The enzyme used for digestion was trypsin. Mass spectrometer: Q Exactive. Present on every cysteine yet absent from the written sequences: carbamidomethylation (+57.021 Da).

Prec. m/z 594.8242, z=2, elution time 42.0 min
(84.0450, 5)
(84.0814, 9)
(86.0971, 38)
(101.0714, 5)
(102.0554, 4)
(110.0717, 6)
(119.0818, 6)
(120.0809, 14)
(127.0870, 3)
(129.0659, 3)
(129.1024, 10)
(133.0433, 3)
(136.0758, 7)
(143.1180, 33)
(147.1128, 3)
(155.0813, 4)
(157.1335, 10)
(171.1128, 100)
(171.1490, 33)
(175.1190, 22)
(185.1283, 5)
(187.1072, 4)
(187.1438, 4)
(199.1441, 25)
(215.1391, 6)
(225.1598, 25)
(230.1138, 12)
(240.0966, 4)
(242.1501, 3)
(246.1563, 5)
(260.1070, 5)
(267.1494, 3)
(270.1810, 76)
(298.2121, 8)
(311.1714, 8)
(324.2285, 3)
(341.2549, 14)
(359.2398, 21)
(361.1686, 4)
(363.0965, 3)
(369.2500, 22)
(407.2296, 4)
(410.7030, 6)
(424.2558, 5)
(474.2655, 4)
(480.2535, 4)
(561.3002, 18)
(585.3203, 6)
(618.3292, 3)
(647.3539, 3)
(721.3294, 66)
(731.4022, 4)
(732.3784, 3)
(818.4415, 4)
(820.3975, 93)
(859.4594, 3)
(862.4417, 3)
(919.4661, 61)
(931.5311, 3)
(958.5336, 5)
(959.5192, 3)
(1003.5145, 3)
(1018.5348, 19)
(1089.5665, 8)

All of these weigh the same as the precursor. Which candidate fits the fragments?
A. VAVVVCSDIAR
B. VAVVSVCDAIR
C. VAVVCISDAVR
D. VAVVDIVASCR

A. Count the b and y ions that match: 15 for A, 11 for B, 9 for C and 9 for D.

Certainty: 0.99
Fragment annotation:
- y1+, 175.1190
- y2+, 246.1563
- y3+, 359.2398
- y4+, 474.2655
- y5+, 561.3002
- y6+, 721.3294
- y6++, 361.1686
- y7+, 820.3975
- y7++, 410.7030
- y8+, 919.4661
- y9+, 1018.5348
- y10+, 1089.5665
- b2+, 171.1128
- b3+, 270.1810
- b4+, 369.2500
- a2+, 143.1180
- a4+, 341.2549
- int IA-CO, 157.1335
- int VV-CO, 171.1490
- int IA, 185.1283
- int VV, 199.1441
- int VC, 260.1070
- int VVV, 298.2121
- int CSD, 363.0965
- immonium L/I, 86.0971
- immonium C(cam), 133.0433